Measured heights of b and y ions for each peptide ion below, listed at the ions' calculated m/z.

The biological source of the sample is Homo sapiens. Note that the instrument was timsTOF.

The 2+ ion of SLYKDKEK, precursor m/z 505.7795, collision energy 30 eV
364.187 ... 0.92 b(3)+, 519.277 ... 0.65 y(4)+, 607.309 ... 1.00 b(5)+,
647.372 ... 0.53 y(5)+, 735.404 ... 0.43 b(6)+, 810.436 ... 0.71 y(6)+,
864.446 ... 0.89 b(7)+, 923.520 ... 0.45 y(7)+

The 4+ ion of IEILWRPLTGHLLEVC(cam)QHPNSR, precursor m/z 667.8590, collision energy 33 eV
243.134 ... 0.41 b(2)+, 305.656 ... 0.72 y(5)++, 356.218 ... 0.30 b(3)+,
376.194 ... 0.59 y(3)+, 473.247 ... 1.00 y(4)+, 499.235 ... 0.29 y(8)++,
511.313 ... 0.79 b(8)++, 563.757 ... 0.95 y(9)++, 610.306 ... 0.21 y(5)+,
620.299 ... 0.40 y(10)++, 658.877 ... 0.63 b(11)++, 676.841 ... 0.81 y(11)++,
715.419 ... 0.36 b(12)++, 738.364 ... 0.52 y(6)+, 773.881 ... 0.59 y(13)++,
811.482 ... 0.46 b(6)+, 898.395 ... 0.28 y(7)+, 966.032 ... 0.69 b(16)++,
1126.506 ... 0.47 y(9)+, 1179.688 ... 0.15 b(10)+, 1239.590 ... 0.34 y(10)+

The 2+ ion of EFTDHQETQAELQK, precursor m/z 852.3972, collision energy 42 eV
388.255 ... 0.23 y(3)+, 493.193 ... 0.94 b(4)+, 517.298 ... 0.87 y(4)+,
588.335 ... 0.73 y(5)+, 630.252 ... 0.89 b(5)+, 716.394 ... 0.61 y(6)+,
758.310 ... 0.26 b(6)+, 817.441 ... 0.65 y(7)+, 946.484 ... 0.28 y(8)+,
1074.543 ... 0.24 y(9)+, 1187.496 ... 0.50 b(10)+, 1316.539 ... 1.00 b(11)+

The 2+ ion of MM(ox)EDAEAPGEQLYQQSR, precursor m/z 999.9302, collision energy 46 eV
262.151 ... 0.24 y(2)+, 279.083 ... 0.40 b(2)+, 408.126 ... 0.76 b(3)+,
518.268 ... 0.30 y(4)+, 523.153 ... 0.46 b(4)+, 594.190 ... 1.00 b(5)+,
681.331 ... 0.79 y(5)+, 723.232 ... 0.61 b(6)+, 794.270 ... 0.92 b(7)+,
794.416 ... 0.61 y(6)+, 891.322 ... 0.23 b(8)+, 948.344 ... 0.47 b(9)+,
1051.517 ... 0.85 y(8)+, 1108.538 ... 0.49 y(9)+, 1205.591 ... 0.48 y(10)+,
1276.628 ... 0.39 y(11)+

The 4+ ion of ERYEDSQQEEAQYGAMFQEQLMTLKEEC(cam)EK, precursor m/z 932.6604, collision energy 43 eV
578.257 ... 0.76 b(4)+, 583.241 ... 0.46 b(9)++, 640.815 ... 0.35 y(10)++,
683.281 ... 0.68 b(11)++, 693.284 ... 0.46 b(5)+, 694.271 ... 0.47 y(5)+,
747.311 ... 0.80 b(12)++, 780.316 ... 0.63 b(6)+, 822.366 ... 0.11 y(6)+,
828.842 ... 0.31 b(13)++, 833.395 ... 0.57 y(13)++, 892.872 ... 0.40 b(15)++,
908.374 ... 0.59 b(7)+, 935.450 ... 0.17 y(7)+, 972.449 ... 0.72 y(15)++,
1007.968 ... 0.74 y(16)++, 1036.433 ... 0.66 b(8)+, 1036.479 ... 0.55 y(17)++,
1036.498 ... 1.00 y(8)+, 1118.010 ... 0.70 y(18)++, 1165.476 ... 0.46 b(9)+,
1167.538 ... 0.45 y(9)+, 1182.039 ... 0.56 y(19)++, 1294.518 ... 0.27 b(10)+,
1365.555 ... 0.60 b(11)+, 1493.614 ... 0.22 b(12)+

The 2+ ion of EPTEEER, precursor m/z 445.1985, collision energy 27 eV
304.162 ... 0.54 y(2)+, 433.204 ... 0.44 y(3)+, 562.247 ... 0.46 y(4)+,
586.235 ... 0.51 b(5)+, 663.294 ... 0.72 y(5)+, 760.347 ... 1.00 y(6)+

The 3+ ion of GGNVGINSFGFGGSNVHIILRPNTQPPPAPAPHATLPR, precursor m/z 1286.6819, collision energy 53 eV
385.256 ... 0.61 y(3)+, 498.267 ... 0.08 b(6)+, 557.341 ... 0.43 y(5)+,
661.372 ... 0.37 y(13)++, 791.452 ... 0.33 y(7)+, 846.410 ... 0.48 b(9)+,
959.524 ... 0.64 y(18)++, 1050.500 ... 0.15 b(11)+, 1072.608 ... 0.80 y(20)++,
1154.601 ... 0.36 b(23)++, 1197.679 ... 1.00 y(22)++, 1269.154 ... 0.61 b(25)++

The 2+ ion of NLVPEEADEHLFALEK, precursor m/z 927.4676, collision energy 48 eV
228.134 ... 0.86 b(2)+, 276.155 ... 0.85 y(2)+, 327.203 ... 1.00 b(3)+,
460.277 ... 0.60 y(4)+, 607.345 ... 0.46 y(5)+, 682.341 ... 0.31 b(6)+,
720.429 ... 0.46 y(6)+, 857.488 ... 0.15 y(7)+, 986.531 ... 0.53 y(8)+,
1172.595 ... 0.41 y(10)+, 1394.659 ... 0.46 b(12)+, 1527.733 ... 0.54 y(13)+

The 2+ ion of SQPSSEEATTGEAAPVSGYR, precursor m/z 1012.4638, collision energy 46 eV
678.357 ... 0.11 y(6)+, 749.394 ... 0.62 y(7)+, 820.431 ... 1.00 y(8)+,
1107.543 ... 0.53 y(11)+, 1208.591 ... 0.28 y(12)+

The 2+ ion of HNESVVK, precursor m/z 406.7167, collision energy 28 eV
381.152 ... 0.99 b(3)+, 468.184 ... 0.38 b(4)+, 567.252 ... 1.00 b(5)+,
666.321 ... 0.67 b(6)+, 675.367 ... 0.85 y(6)+

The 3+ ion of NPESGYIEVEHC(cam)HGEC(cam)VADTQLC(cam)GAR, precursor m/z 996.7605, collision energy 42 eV
428.178 ... 0.67 b(4)+, 648.262 ... 1.00 b(6)+, 704.351 ... 0.31 y(6)+,
776.828 ... 0.43 b(13)++, 805.398 ... 0.37 y(7)+, 890.389 ... 0.58 b(8)+,
991.463 ... 0.41 y(9)+, 999.409 ... 0.06 b(17)++, 1034.928 ... 0.48 b(18)++,
1092.442 ... 0.32 b(19)++, 1171.010 ... 0.71 y(20)++, 1250.562 ... 0.18 y(11)+,
1324.568 ... 0.46 y(23)++

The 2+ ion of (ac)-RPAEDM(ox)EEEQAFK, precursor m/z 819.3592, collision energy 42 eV
294.181 ... 0.96 y(2)+, 365.218 ... 0.26 y(3)+, 493.277 ... 0.78 y(4)+,
622.320 ... 0.63 y(5)+, 751.362 ... 1.00 y(6)+, 880.405 ... 0.16 y(7)+